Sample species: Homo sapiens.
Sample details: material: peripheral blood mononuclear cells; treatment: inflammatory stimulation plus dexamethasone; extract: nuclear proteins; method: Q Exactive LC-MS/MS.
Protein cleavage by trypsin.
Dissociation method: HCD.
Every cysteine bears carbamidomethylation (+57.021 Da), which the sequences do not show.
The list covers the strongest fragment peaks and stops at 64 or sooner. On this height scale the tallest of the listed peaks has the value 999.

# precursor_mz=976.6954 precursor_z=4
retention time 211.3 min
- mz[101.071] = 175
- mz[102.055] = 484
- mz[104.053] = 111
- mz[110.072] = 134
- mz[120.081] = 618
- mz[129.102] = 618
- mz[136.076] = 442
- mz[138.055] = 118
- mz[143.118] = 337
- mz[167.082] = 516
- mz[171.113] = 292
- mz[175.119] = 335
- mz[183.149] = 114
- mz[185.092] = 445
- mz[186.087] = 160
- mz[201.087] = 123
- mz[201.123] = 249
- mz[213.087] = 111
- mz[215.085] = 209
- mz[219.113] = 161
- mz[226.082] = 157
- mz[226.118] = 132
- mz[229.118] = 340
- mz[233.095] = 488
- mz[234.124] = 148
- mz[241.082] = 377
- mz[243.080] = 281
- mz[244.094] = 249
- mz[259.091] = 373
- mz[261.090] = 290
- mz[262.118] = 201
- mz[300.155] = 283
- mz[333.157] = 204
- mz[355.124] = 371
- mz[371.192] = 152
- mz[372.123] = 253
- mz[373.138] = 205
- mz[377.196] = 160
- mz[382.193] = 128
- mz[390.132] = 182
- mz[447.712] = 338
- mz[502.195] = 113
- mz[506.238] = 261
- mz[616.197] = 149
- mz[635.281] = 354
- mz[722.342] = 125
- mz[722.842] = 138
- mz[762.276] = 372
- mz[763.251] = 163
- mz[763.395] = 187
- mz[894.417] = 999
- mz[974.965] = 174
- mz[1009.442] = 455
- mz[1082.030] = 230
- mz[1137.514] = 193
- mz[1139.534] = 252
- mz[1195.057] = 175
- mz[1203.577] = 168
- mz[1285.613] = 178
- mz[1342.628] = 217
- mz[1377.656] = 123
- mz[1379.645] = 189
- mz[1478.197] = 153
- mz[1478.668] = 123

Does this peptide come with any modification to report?
Yes - deamidation on N26.

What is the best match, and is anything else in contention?
EMEENFAVEAANYQDTIGRLQDEIQN[Deamidated]MKEEMAR, 98%

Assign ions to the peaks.
imm(Q) 101.071 | a1 102.055 | imm(M) 104.053 | imm(F) 120.081 | imm(Y) 136.076 | internal-AV-CO 143.118 | internal-AV 171.113 | y1 175.119 | internal-AN 186.087 | internal-EA 201.087 | internal-VE-CO 201.123 | internal-FA 219.113 | internal-EN-H2O 226.082 | internal-VE 229.118 | a2 233.095 | internal-NF-CO 234.124 | internal-EE-H2O 241.082 | b2-H2O 243.080 | internal-EN 244.094 | internal-EE 259.091 | b2 261.090 | internal-NF 262.118 | internal-AVE 300.155 | internal-NFA 333.157 | internal-EEN-H2O 355.124 | internal-EIQ 371.192 | b3-H2O 372.123 | internal-EEN 373.138 | y3 377.196 | y6 2+ 382.193 | b3 390.132 | y7 2+ 447.712 | y4 506.238 | b5-NH3 616.197 | y5 635.281 | b6-H2O 762.276 | y7 894.417 | y16 2+ 974.965 | y8 1009.442 | y18 2+ 1082.030 | y9 1137.514 | y19 2+ 1139.534 | y20-NH3 2+ 1195.057 | y20 2+ 1203.577 | y23 2+ 1377.656